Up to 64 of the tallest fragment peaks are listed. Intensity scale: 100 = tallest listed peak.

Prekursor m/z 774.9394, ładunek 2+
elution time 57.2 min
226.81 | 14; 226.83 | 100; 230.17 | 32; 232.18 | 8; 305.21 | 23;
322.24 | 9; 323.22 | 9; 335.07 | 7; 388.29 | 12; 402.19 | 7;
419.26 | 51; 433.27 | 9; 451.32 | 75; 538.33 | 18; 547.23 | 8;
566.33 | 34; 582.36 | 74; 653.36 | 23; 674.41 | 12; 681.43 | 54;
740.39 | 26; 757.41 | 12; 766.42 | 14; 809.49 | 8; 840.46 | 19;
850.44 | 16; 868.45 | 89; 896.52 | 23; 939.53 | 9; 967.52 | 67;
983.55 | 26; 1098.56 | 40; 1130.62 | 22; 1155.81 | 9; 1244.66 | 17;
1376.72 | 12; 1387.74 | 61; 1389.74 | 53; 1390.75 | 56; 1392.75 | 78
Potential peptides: {"(+304.21)-NFSSQVMK(+304.21)": 0.99}
Mods: a TMTpro tag on the N-terminus and a TMTpro tag on K8; Molecular formula: C56[13C]14H115N13[15N]4O19S; Theoretical neutral mass: 1547.8627 Da; Precursor error: +1.0 ppm; Share of listed intensity explained: 57%; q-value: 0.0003; Protein: Small ribosomal subunit protein bS20 (rpsT, Q6MMZ9); Species: Bdellovibrio bacteriovorus; Neutral mass: 1547.864 Da; Stretches of unproven order: none
Ion assignments: 451.32 y1, 582.36 y2, 681.43 y3, 809.49 y4, 896.52 y5, 983.55 y6, 1130.62 y7, 419.26 b1, 566.33 b2, 653.36 b3, 740.39 b4, 868.45 b5, 967.52 b6, 1098.56 b7, 850.44 b5-H2O, 538.33 a2, 840.46 a5, 766.42 precursor-NH3++, 305.21 whole tag

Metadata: Sample species: Bdellovibrio bacteriovorus HD100. The proteins underwent trypsin digestion. Tandem mass spectra were obtained on Orbitrap Fusion Lumos.